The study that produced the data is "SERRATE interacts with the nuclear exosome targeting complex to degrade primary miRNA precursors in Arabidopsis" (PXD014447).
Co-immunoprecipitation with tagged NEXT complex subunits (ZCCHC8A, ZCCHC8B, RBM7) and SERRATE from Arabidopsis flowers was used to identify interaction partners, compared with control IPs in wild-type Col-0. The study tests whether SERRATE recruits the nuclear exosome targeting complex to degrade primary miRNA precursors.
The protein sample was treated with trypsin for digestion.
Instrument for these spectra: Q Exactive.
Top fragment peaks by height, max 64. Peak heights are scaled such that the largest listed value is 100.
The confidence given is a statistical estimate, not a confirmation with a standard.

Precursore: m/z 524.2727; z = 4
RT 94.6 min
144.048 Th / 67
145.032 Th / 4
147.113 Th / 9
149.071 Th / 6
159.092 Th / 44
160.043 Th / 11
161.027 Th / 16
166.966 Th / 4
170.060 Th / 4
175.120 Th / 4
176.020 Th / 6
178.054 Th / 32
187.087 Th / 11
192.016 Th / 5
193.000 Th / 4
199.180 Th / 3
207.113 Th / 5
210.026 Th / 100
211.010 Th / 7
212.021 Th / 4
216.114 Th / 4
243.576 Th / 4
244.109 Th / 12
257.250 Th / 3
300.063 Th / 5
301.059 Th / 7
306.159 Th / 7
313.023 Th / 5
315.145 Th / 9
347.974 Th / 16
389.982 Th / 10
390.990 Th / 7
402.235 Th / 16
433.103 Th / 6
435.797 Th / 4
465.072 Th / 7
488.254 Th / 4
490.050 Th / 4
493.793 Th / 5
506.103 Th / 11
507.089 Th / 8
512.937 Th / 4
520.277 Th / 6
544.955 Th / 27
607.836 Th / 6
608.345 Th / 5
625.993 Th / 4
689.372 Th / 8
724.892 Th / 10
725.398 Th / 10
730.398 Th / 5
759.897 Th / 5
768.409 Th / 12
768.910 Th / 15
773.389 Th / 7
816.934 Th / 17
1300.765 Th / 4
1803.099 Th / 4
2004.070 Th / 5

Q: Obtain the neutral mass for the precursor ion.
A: By the relation M = (m/z − 1.00728) × 4, M is 2093.062 Da.

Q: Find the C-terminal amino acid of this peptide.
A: Lysine [K].

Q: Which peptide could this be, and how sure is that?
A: AGWFPSAYVEKQEKAPASK [confident]

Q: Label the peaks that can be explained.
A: {"y_1 +K": 147.113, "y_4 +PAS": 402.235, "y_11²⁺": 607.836, "y_12²⁺ +Y": 689.372, "y_13²⁺ +A": 724.892, "y_14²⁺ +S": 768.409, "y_15²⁺ +P": 816.934, "y_15³⁺": 544.955, "b_3 +AGW": 315.145, "y_14-NH3²⁺": 759.897, "int YVEK": 520.277, "imm W": 159.092, "y_13²⁺ M+1": 725.398, "y_14²⁺ M+1": 768.910}

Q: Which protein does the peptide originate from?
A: SH3 domain-containing protein 1 (SH3P1, Q9C865), residues 412 to 430 (not unique: other genes encoding it, 3).

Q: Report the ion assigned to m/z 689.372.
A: m/z 689.372: y_12²⁺, the last 12 residues (YVEKQEKAPASK), charge 2+.